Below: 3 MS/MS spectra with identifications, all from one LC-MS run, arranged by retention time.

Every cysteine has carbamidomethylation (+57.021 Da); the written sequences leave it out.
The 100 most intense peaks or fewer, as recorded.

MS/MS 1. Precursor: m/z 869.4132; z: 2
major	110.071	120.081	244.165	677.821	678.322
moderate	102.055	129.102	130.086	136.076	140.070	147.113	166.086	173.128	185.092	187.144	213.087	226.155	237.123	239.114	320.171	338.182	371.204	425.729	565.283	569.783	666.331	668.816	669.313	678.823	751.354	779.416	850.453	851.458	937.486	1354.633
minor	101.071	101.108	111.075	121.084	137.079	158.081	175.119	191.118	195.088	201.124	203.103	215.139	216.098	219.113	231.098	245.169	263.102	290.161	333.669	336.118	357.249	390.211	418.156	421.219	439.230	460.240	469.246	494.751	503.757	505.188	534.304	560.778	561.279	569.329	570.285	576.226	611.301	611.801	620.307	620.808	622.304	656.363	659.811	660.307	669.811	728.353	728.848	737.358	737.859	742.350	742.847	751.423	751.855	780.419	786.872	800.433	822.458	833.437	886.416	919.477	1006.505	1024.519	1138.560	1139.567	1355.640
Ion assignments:
y1 +F: 166.086
y2 +A: 237.123
b3 +RVD: 371.204
b5 +GH: 565.283
b6 +T: 666.331
b7 +L: 779.416
b8 +A: 850.453
b8 2+: 425.729
b9 +S: 937.486
b9 2+: 469.246
b10 +S: 1024.519
b11 +N: 1138.560
b11 2+: 569.783
b12 2+ +T: 620.307
b13 +D: 1354.633
b13 2+: 677.821
b14 2+ +F: 751.354
b15 2+ +A: 786.872
y2-H2O: 219.113
b9-H2O: 919.477
b9-H2O 2+: 460.240
b10-H2O: 1006.505
b10-H2O 2+: 503.757
b11-H2O 2+: 560.778
b12-H2O 2+: 611.301
b13-H2O 2+: 668.816
b14-H2O 2+: 742.350
b14-NH3 2+: 742.847
a7: 751.423
a8: 822.458
int TL-CO: 187.144
int GH: 195.088
int TL: 215.139
int NT: 216.098
int HT: 239.114
int DF: 263.102
int SNTD: 418.156
H immonium: 110.071
F immonium: 120.081
H immonium 13C: 111.075
F immonium 13C: 121.084
b11-H2O 2+ 13C: 561.279
b11 2+ 13C: 570.285
b12-H2O 2+ 13C: 611.801
b12 2+ 13C: 620.808
b13-H2O 2+ 13C: 669.313
b13-H2O 2+ 13C2: 669.811
b13 2+ 13C: 678.322
b13 2+ 13C2: 678.823
b14 2+ 13C: 751.855
b7 13C: 780.419
b8 13C: 851.458
b11 13C: 1139.567
b13 13C: 1355.640
Best candidate: RVDGHTLASSNTDFAF, 0.99
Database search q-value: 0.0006

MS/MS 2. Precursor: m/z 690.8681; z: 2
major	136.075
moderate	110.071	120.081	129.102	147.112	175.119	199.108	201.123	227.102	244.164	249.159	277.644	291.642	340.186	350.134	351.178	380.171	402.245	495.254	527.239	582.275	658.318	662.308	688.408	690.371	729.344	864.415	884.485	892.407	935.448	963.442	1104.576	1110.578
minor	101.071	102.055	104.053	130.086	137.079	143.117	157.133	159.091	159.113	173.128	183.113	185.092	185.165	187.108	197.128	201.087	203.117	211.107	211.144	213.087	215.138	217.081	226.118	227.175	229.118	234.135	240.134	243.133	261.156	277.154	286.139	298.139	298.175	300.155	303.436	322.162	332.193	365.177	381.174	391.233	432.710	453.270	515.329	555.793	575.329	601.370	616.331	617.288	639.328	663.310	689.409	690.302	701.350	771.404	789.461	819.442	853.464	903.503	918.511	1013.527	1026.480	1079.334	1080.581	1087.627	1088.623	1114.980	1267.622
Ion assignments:
y1 +K: 147.112
y2 +P: 244.164
y3 +F: 391.233
y5 +PL: 601.370
y6 +S: 688.408
y7 +M: 819.442
y8 +V: 918.511
y10 +GE: 1104.576
y11 +Y: 1267.622
b2 +LY: 277.154
y1-H2O: 129.102
y1-NH3: 130.086
a2: 249.159
int GEV: 286.139
int SPL: 298.175
int YGE: 350.134
E immonium: 102.055
M immonium: 104.053
F immonium: 120.081
Y immonium: 136.075
Y immonium 13C: 137.079
y6 13C: 689.409
Best candidate: LYGEVMSPLFPK, 0.98
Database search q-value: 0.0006

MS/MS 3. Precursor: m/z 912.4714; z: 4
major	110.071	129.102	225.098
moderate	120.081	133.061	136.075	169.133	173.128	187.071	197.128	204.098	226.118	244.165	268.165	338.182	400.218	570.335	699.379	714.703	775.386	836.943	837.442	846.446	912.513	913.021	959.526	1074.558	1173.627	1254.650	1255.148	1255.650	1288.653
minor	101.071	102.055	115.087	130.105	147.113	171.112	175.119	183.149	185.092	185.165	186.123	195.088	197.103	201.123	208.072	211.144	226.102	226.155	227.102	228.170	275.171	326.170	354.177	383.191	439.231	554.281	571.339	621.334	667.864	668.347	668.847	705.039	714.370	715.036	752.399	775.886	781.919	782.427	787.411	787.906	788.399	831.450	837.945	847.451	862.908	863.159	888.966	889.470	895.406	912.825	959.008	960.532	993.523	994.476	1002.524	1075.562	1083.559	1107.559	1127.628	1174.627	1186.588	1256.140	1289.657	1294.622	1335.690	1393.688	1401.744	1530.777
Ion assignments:
y1 +N: 133.061
y2 +A: 204.098
y4 +PV: 400.218
y12: 1294.622
y13 +V: 1393.688
y23 2+: 1288.653
b2 +SH: 225.098
b3 +L: 338.182
b4 +T: 439.231
b14 2+: 787.411
b15 2+ +V: 836.943
b18 2+ +PSF: 1002.524
b19 3+ +H: 714.370
y2-NH3: 187.071
y4-NH3: 383.191
b6-H2O: 621.334
b18-H2O 2+: 993.523
a2: 197.103
int PVA: 268.165
H immonium: 110.071
F immonium: 120.081
Y immonium: 136.075
b2 13C: 226.102
b19 3+ 13C: 714.703
b19 3+ 13C2: 715.036
b14 2+ 13C: 787.906
b15 2+ 13C: 837.442
b15 2+ 13C2: 837.945
Best candidate: SHLTSISVFVDHHLVPSFHLVAFYYHGGVPVAN, 0.99
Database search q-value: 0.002

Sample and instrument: Enzymatic digestion was performed using trypsin. Acquired on Q Exactive HF-X.